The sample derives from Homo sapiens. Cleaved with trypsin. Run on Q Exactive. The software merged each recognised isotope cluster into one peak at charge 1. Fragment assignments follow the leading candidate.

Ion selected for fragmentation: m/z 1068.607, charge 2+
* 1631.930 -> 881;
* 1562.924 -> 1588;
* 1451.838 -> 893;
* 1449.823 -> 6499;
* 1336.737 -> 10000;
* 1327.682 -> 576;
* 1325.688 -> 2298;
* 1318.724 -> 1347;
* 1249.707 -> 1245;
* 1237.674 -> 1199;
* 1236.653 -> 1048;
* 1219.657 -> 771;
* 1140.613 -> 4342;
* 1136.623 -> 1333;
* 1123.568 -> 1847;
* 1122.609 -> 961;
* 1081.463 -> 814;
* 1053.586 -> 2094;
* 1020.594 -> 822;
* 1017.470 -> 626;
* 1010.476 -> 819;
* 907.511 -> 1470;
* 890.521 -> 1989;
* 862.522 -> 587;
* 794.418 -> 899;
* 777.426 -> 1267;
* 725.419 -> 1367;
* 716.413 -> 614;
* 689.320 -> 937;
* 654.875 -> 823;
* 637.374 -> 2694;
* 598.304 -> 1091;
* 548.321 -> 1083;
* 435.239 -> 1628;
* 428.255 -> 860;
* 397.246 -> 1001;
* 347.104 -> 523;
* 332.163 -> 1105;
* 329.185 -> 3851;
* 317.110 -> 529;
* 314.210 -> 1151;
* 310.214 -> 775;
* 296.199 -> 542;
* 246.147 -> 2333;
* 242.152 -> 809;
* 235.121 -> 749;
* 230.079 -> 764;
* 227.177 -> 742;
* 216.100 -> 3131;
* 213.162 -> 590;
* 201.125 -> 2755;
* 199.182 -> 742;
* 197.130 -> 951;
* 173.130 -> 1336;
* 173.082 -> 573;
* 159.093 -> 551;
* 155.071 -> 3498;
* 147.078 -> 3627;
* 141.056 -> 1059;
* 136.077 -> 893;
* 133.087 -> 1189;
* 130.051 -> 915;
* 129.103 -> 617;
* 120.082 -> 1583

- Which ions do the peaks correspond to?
  147.078 -> y(1), 246.147 -> y(2), 201.125 -> b(2), 314.210 -> b(3), 777.426 -> b(7), 890.521 -> b(8), 1053.586 -> b(9), 1140.613 -> b(10), 1237.674 -> b(11), 1336.737 -> b(12), 1449.823 -> b(13), 725.419 -> b(13)(2+), 1562.924 -> b(14), 130.051 -> y(1)-NH3, 296.199 -> b(3)-H2O, 397.246 -> b(4)-H2O, 1122.609 -> b(10)-H2O, 1219.657 -> b(11)-H2O, 1318.724 -> b(12)-H2O, 716.413 -> b(13)-H2O(2+), 1631.930 -> b(15)-H2O, 173.130 -> a(2), 862.522 -> a(8), 197.130 -> internal PV, 199.182 -> internal IL-CO, 213.162 -> internal VL, 216.100 -> internal SQ, 227.177 -> internal IL, 235.121 -> internal PH, 242.152 -> internal QL, 310.214 -> internal PVL, 329.185 -> internal ISQ, 428.255 -> internal SQLV, 598.304 -> internal PHLYS, 136.077 -> imm Y

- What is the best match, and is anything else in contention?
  {"SILTQPHLYSPVLISQLVQ": 0.99}

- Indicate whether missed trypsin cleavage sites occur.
  Missed sites: 0.